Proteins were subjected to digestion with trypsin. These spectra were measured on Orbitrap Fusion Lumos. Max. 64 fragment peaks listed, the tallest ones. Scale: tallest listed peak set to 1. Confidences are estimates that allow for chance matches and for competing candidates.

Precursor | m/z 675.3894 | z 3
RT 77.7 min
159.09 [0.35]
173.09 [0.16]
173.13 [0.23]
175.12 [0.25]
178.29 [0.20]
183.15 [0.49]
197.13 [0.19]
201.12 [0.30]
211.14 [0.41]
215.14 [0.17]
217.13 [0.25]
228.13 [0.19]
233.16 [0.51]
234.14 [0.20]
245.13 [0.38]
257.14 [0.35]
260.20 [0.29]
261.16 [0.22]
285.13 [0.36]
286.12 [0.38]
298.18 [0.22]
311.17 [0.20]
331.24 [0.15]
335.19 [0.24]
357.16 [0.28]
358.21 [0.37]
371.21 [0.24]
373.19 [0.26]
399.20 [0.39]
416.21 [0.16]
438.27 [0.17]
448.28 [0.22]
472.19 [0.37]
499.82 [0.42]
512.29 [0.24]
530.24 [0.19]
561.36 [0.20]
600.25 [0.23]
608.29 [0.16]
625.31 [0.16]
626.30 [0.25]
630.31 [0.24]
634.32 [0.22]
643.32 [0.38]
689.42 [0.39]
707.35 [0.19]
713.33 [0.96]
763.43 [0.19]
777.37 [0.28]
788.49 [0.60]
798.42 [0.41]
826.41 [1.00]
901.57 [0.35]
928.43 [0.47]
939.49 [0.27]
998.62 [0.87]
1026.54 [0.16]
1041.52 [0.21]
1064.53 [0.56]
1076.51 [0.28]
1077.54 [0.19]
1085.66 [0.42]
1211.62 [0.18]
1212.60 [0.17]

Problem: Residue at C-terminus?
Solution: Lysine, i.e. K.

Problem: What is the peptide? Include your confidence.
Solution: IPC[Carbamidomethyl]VDAGLISPLVQLLTSK
Probability: 0.99
Alternative assignments: none found

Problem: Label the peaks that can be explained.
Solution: a_2 = 183.15 | b_2 = 211.14 | y_2 = 234.14 | internal-ISP = 298.18 | y_3 = 335.19 | internal-PLVQ = 438.27 | y_4 = 448.28 | internal-PC[Carbamidomethyl]VD = 472.19 | y_9++ = 499.82 | y_5 = 561.36 | internal-PC[Carbamidomethyl]VDAG = 600.25 | y_6 = 689.42 | b_7 = 713.33 | y_7 = 788.49 | a_8 = 798.42 | b_8 = 826.41 | y_8 = 901.57 | b_9 = 939.49 | y_9 = 998.62 | y_10 = 1085.66

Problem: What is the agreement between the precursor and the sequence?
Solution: Since the calculated m/z is 675.3869, the error works out to +3.8 ppm.

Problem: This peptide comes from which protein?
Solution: Rap1 GTPase-GDP dissociation stimulator 1 (RAP1GDS1, A0A6P9F7R8), residues 86 to 104.

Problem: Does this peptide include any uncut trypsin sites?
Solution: Zero.

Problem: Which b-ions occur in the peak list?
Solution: b2, b7, b8 and b9.